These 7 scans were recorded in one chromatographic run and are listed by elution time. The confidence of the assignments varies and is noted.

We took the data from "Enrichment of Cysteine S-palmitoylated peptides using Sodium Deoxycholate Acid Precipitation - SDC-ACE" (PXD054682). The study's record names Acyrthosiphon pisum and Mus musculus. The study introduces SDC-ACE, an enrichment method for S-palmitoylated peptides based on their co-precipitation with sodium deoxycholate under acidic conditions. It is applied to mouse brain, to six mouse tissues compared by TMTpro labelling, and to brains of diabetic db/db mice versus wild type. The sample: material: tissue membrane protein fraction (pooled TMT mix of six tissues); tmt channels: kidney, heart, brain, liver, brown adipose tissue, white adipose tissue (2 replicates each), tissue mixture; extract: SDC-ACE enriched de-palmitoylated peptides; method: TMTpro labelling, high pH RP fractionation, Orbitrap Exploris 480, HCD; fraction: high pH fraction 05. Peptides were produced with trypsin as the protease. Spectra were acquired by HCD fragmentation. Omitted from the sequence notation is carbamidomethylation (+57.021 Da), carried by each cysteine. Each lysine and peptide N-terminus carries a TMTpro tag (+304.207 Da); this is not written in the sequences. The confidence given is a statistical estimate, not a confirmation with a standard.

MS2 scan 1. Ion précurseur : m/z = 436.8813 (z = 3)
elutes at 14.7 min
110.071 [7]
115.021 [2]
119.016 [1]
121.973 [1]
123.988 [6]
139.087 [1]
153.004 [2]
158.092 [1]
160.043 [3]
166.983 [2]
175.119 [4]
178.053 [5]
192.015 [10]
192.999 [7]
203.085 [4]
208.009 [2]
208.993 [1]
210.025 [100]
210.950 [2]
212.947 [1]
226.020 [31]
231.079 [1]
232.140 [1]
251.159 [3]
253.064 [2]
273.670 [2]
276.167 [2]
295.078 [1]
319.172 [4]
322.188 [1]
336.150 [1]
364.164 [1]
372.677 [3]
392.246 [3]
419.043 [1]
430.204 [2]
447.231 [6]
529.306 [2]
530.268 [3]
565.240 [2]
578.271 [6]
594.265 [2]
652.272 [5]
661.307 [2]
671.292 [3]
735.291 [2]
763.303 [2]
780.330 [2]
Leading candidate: SHQSCETR (prob. 90%)
Precursor mass error: +0.6 ppm; Matched intensity: 12%; Bonds covered: 6 of 7; Organism: Mus musculus; Residues whose order the peaks leave open: C5-E6
Peak assignments: 175.12 -> y(1)+ | 276.17 -> y(2)+ | 565.24 -> y(4)+ | 652.27 -> y(5)+ | 780.33 -> y(6)+ | 392.25 -> b(1)+ | 529.31 -> b(2)+ | 158.09 -> y(1)-NH3+ | 763.30 -> y(6)-NH3+ | 110.07 -> Imm-H

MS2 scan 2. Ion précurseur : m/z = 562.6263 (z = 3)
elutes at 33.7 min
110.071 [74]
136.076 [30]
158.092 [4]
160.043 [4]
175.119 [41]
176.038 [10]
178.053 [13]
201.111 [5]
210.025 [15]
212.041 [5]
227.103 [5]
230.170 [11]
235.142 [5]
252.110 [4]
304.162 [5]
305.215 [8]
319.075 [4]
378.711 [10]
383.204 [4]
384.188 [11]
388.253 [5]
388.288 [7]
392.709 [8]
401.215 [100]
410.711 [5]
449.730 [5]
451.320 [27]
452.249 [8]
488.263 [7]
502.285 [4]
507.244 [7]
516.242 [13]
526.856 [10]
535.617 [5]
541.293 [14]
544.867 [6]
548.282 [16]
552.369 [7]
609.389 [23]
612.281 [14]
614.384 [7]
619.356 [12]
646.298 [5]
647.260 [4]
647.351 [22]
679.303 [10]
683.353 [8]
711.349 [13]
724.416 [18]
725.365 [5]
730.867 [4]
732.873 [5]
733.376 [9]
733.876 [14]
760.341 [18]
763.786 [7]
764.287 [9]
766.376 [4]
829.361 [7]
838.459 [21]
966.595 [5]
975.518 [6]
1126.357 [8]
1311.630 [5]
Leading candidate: M[Oxidation]CVHNDGTK (prob. 99%)
Precursor mass error: +2.9 ppm; Matched intensity: 36%; Bonds covered: 8 of 8; Organism: Mus musculus; Residues whose order the peaks leave open: none
Peak assignments: 451.32 -> y(1)+ | 552.37 -> y(2)+ | 609.39 -> y(3)+ | 724.42 -> y(4)+ | 838.46 -> y(5)+ | 975.52 -> y(6)+ | 488.26 -> y(6)++ | 452.25 -> b(1)+ | 612.28 -> b(2)+ | 711.35 -> b(3)+ | 548.28 -> b(2)-CH4SO+ | 647.35 -> b(3)-CH4SO+ | 683.35 -> a(3)+ | 541.29 -> precursor-CH4SO+++ | 110.07 -> Imm-H | 305.22 -> cleaved tag

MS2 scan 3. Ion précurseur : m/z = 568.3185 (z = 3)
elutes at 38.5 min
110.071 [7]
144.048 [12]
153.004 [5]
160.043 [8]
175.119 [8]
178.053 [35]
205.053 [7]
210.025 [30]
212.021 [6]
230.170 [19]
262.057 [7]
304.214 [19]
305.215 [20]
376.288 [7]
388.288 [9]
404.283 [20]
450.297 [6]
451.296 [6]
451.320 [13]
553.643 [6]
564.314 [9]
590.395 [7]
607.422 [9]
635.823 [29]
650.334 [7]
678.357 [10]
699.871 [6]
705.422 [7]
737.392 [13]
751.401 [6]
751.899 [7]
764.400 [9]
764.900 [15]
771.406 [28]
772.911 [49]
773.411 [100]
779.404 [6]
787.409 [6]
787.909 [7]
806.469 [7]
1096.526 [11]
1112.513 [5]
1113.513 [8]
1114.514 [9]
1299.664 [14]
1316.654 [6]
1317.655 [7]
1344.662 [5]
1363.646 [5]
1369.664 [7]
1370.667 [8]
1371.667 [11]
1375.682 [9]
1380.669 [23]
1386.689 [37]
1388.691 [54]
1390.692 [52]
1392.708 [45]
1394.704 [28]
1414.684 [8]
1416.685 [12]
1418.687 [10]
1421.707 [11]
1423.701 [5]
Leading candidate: VCNTTTDRK (prob. 90%)
Precursor mass error: +0.5 ppm; Matched intensity: 17%; Bonds covered: 6 of 8; Organism: Mus musculus; Residues whose order the peaks leave open: T5-D7
Peak assignments: 451.32 -> y(1)+ | 607.42 -> y(2)+ | 304.21 -> y(2)++ | 1299.66 -> y(8)+ | 650.33 -> y(8)++ | 404.28 -> b(1)+ | 564.31 -> b(2)+ | 678.36 -> b(3)+ | 779.40 -> b(4)+ | 1096.53 -> b(7)+ | 590.40 -> y(2)-NH3+ | 705.42 -> y(3)-NH3+ | 806.47 -> y(4)-NH3+ | 376.29 -> a(1)+ | 305.22 -> cleaved tag

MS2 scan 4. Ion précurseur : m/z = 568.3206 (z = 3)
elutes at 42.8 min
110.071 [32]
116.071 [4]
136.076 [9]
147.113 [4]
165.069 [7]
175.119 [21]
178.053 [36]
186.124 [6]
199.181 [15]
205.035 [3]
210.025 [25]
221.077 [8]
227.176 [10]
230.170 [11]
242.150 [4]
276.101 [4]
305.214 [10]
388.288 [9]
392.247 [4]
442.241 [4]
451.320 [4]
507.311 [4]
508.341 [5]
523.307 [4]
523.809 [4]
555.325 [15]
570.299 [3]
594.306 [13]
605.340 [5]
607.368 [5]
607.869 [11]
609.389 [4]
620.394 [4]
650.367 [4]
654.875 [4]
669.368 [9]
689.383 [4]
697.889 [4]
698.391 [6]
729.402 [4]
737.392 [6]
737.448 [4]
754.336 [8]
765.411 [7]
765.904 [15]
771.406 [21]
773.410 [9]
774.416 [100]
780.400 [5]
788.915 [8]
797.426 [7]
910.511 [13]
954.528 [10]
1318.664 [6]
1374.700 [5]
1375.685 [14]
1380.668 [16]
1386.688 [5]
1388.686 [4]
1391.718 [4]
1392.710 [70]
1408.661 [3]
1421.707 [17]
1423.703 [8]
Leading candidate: SSDCIKSAAR (prob. 90%)
Precursor mass error: +4.1 ppm; Matched intensity: 11%; Bonds covered: 6 of 9; Organism: Mus musculus; Residues whose order the peaks leave open: S2-D3, I5-K6, S7-A8
Peak assignments: 175.12 -> y(1)+ | 555.33 -> y(7)++ | 392.25 -> b(1)+ | 594.31 -> b(3)+ | 754.34 -> b(4)+ | 650.37 -> b(6)++ | 729.40 -> b(8)++ | 305.21 -> cleaved tag

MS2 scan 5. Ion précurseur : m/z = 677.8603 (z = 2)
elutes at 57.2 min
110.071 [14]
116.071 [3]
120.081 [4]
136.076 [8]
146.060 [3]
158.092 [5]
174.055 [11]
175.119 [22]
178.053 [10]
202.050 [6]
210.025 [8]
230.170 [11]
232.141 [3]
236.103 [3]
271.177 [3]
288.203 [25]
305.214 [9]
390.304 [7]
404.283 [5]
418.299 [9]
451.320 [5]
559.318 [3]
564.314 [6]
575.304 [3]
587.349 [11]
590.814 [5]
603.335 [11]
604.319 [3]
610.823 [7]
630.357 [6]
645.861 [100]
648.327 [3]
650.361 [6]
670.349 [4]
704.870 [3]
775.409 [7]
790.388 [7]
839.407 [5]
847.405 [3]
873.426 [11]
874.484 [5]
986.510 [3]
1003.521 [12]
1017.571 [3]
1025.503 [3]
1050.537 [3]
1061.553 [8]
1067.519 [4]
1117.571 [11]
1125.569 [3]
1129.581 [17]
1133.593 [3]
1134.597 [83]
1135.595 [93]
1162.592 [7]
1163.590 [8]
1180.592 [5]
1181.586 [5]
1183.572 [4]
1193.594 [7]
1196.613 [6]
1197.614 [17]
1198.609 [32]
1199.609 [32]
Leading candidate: LM[Oxidation]CGGVEIR (prob. 90%)
Precursor mass error: -0.7 ppm; Matched intensity: 35%; Bonds covered: 6 of 8; Organism: Mus musculus; Residues whose order the peaks leave open: V6-E7
Peak assignments: 175.12 -> y(1)+ | 288.20 -> y(2)+ | 630.36 -> y(6)+ | 790.39 -> y(7)+ | 418.30 -> b(1)+ | 839.41 -> b(5)+ | 1067.52 -> b(7)+ | 1180.59 -> b(8)+ | 158.09 -> y(1)-NH3+ | 271.18 -> y(2)-NH3+ | 873.43 -> y(8)-CH4SO+ | 775.41 -> b(5)-CH4SO+ | 874.48 -> b(6)-CH4SO+ | 1003.52 -> b(7)-CH4SO+ | 1162.59 -> b(8)-H2O+ | 390.30 -> a(1)+ | 645.86 -> precursor-CH4SO++ | 305.21 -> cleaved tag | 1163.59 -> b(8)-H2O+ isotope | 1181.59 -> b(8)+ isotope

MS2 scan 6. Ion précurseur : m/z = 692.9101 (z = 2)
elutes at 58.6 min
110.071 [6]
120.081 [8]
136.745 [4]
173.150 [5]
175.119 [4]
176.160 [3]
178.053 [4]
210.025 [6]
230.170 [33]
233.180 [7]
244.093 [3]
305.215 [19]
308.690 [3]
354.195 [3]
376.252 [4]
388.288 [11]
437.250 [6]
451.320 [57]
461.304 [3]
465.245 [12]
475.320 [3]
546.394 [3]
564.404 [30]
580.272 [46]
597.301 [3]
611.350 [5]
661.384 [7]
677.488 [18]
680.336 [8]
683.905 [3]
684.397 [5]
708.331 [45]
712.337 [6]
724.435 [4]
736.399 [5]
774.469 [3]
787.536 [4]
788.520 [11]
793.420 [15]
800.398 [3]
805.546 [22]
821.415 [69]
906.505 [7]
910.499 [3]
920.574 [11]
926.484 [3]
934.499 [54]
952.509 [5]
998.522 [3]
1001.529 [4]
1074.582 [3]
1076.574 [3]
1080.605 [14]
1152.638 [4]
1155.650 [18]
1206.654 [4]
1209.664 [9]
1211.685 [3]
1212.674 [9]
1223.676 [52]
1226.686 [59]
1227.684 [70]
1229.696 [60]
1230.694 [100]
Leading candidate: AVADICK (prob. 80%); else VGEALCK (prob. 5%); else anything else (prob. 15%)
Peak assignments under the best match: 451.32 -> y(1)+ | 611.35 -> y(2)+ | 724.44 -> y(3)+ | 910.50 -> y(5)+ | 376.25 -> b(1)+ | 475.32 -> b(2)+ | 661.38 -> b(4)+ | 774.47 -> b(5)+ | 934.50 -> b(6)+ | 906.51 -> a(6)+ | 683.91 -> precursor-H2O++ | 684.40 -> precursor-NH3++ | 305.22 -> cleaved tag

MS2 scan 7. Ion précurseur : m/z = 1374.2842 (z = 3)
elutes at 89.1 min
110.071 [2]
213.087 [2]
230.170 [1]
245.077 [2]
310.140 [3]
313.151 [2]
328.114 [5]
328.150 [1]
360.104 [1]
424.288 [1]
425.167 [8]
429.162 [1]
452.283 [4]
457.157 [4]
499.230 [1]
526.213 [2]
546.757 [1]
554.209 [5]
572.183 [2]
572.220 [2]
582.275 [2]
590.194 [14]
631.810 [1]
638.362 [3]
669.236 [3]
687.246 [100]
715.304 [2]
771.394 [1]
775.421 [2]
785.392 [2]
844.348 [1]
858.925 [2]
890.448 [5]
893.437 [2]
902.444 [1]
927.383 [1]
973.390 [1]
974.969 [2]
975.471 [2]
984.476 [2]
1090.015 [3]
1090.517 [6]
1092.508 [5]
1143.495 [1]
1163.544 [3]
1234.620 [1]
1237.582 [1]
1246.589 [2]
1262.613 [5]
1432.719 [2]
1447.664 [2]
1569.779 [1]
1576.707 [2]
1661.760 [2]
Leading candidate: FWHDSDAVLGHFSYPDPSQWTDEELGIPPDDED (prob. 90%)
Precursor mass error: +1.5 ppm; Matched intensity: 91%; Bonds covered: 14 of 32; Organism: Mus musculus; Residues whose order the peaks leave open: S5-D6, L9-G10, Y14-D16, P17-I27, P29-D33
Peak assignments: 590.19 -> y(5)+ | 687.25 -> y(6)+ | 452.28 -> b(1)+ | 638.36 -> b(2)+ | 775.42 -> b(3)+ | 890.45 -> b(4)+ | 1092.51 -> b(6)+ | 546.76 -> b(6)++ | 1163.54 -> b(7)+ | 582.28 -> b(7)++ | 1262.61 -> b(8)+ | 631.81 -> b(8)++ | 1432.72 -> b(10)+ | 1569.78 -> b(11)+ | 785.39 -> b(11)++ | 858.93 -> b(12)++ | 902.44 -> b(13)++ | 1090.02 -> b(16)++ | 245.08 -> y(2)-H2O+ | 360.10 -> y(3)-H2O+ | 572.18 -> y(5)-H2O+ | 669.24 -> y(6)-H2O+ | 893.44 -> b(13)-H2O++ | 974.97 -> b(14)-H2O++ | 1237.58 -> b(19)-NH3++ | 424.29 -> a(1)+ | 1234.62 -> a(8)+ | 213.09 -> int. PD | 310.14 -> int. PDP | 313.15 -> int. PSQ | 328.11 -> int. PDD | 425.17 -> int. PPDD | 457.16 -> int. PDDE | 499.23 -> int. PSQW | 554.21 -> int. PPDDE | 715.30 -> int. PSQWTD | 110.07 -> Imm-H | 975.47 -> b(14)-H2O++ isotope | 1090.52 -> b(16)++ isotope